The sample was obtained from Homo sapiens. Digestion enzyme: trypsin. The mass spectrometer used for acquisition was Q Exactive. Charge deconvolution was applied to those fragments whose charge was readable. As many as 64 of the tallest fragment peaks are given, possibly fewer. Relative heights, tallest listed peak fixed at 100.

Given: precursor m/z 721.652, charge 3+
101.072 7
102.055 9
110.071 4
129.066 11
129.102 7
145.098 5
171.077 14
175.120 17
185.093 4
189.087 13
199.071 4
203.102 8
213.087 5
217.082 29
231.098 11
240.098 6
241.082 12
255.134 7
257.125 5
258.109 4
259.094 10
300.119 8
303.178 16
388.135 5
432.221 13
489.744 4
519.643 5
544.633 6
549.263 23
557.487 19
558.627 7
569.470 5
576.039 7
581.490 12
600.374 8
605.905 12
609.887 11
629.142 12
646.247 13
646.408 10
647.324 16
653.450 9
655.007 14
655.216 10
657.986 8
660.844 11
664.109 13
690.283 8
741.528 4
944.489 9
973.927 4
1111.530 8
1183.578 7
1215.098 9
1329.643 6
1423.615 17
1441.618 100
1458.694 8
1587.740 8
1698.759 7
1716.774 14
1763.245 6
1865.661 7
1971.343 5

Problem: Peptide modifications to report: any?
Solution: None to report.

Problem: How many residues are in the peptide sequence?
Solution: Its length is 17 residues.

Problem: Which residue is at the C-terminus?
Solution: Arginine, symbol R.

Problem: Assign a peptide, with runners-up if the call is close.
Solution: TDTEEEEEQQQQQKEQR
How sure: 99%

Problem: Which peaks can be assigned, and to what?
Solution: 175.12 (y1), 303.18 (y2), 432.22 (y3), 944.49 (y7), 1329.64 (y10), 1458.69 (y11), 1587.74 (y12), 1716.77 (y13), 973.93 (y15^2), 217.08 (b2), 1183.58 (y9-NH3), 1698.76 (y13-H2O), 199.07 (b2-H2O), 300.12 (b3-H2O), 189.09 (a2), 388.14 (internal EEE), 101.07 (immonium Q), 102.06 (immonium E)

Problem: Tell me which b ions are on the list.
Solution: b2.

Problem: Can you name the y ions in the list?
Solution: y1, y2, y3, y7, y10, y11, y12, y13 and y15.